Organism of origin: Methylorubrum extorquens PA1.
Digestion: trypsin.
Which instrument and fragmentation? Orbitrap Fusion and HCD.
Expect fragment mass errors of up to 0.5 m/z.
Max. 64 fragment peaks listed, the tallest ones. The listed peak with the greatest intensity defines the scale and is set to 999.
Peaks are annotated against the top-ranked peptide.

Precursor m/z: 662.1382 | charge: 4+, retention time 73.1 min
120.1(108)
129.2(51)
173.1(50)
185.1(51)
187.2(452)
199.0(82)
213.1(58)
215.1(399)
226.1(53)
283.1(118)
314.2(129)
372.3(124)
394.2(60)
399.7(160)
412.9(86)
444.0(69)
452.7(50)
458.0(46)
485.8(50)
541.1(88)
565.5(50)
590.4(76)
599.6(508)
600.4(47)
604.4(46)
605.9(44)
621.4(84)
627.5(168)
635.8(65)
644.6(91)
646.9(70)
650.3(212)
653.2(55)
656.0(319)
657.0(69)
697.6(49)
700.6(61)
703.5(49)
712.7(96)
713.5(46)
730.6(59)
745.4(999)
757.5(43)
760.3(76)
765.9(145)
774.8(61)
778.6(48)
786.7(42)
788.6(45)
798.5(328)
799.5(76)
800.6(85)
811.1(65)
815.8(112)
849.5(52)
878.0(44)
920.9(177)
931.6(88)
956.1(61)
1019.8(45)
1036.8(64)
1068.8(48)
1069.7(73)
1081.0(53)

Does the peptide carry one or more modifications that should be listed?
Modifications to report: none.

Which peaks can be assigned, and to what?
y4 = 372.3, y8 = 786.7, y12(2+) = 599.6, y14(2+) +FD = 730.6, y15(2+) +A = 765.9, y16(2+) +V = 815.8, y18(2+) +PI = 920.9, y19(2+) +A = 956.1, y21(2+) +PK = 1068.8, y21(3+) = 712.7, y22(3+) +P = 745.4, b2 +TI = 215.1, b3 +V = 314.2, b8-H2O = 788.6, a2 = 187.2, imm. F = 120.1

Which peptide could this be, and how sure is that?
TIVVPPKAPIVAFDPADKSILTPGAK 99%

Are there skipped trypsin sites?
Number missed: 2, directly after K7 and K18.

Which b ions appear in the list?
b2 and b3.